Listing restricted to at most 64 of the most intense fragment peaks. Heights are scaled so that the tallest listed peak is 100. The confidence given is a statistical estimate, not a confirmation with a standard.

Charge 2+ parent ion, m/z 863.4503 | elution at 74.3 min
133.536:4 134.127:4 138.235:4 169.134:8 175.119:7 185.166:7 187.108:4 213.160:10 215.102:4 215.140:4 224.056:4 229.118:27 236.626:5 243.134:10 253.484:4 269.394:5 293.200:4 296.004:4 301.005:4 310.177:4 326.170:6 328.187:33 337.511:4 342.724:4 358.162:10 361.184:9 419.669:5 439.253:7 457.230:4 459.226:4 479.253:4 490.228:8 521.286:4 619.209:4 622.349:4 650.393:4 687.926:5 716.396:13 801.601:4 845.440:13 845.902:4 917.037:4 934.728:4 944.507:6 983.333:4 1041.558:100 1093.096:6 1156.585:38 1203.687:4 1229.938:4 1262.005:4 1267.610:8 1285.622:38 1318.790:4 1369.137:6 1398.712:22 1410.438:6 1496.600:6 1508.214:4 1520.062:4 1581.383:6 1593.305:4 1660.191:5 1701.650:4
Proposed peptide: LDVLEDPVELIEGER - near certain, 99%
Modifications: none; Molecular formula: C75H124N18O28; Mass error: +1.6 ppm; Explained intensity: 70%; Species: Homo sapiens; Precursor neutral mass: 1724.886 Da
Peaks accounted for:
133.536 4 n/a
134.127 4 n/a
138.235 4 n/a
169.134 8 n/a
175.119 7 y1+
185.166 7 internal-VL-CO
187.108 4 internal-DV-CO
213.160 10 internal-VL
215.102 4 internal-DV
215.140 4 internal-LE-CO
224.056 4 n/a
229.118 27 b2+
236.626 5 n/a
243.134 10 internal-LE
253.484 4 n/a
269.394 5 n/a
293.200 4 n/a
296.004 4 n/a
301.005 4 n/a
310.177 4 b3-H2O+
326.170 6 internal-PVE
328.187 33 b3+
337.511 4 n/a
342.724 4 n/a
358.162 10 internal-LED
361.184 9 y3+
419.669 5 n/a
439.253 7 internal-PVEL
457.230 4 internal-DVLE
459.226 4 n/a
479.253 4 n/a
490.228 8 y4+
521.286 4 y9++
619.209 4 n/a
622.349 4 n/a
650.393 4 n/a
687.926 5 n/a
716.396 13 y6+
801.601 4 n/a
845.440 13 y7+
845.902 4 n/a
917.037 4 n/a
934.728 4 n/a
944.507 6 y8+
983.333 4 n/a
1041.558 100 y9+
1093.096 6 n/a
1156.585 38 y10+
1203.687 4 n/a
1229.938 4 n/a
1262.005 4 n/a
1267.610 8 y11-H2O+
1285.622 38 y11+
1318.790 4 n/a
1369.137 6 n/a
1398.712 22 y12+
1410.438 6 n/a
1496.600 6 n/a
1508.214 4 n/a
1520.062 4 n/a
1581.383 6 n/a
1593.305 4 n/a
1660.191 5 n/a
1701.650 4 n/a

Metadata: The sample material stems from Homo sapiens. Sample details: clinical group: histologically normal; time: adult; material: esophagus; extract: basic reversed-phase peptide fractionation; method: basic reversed-phase fractionation, LTQ Orbitrap Elite; fraction: 16. Fragmentation: HCD.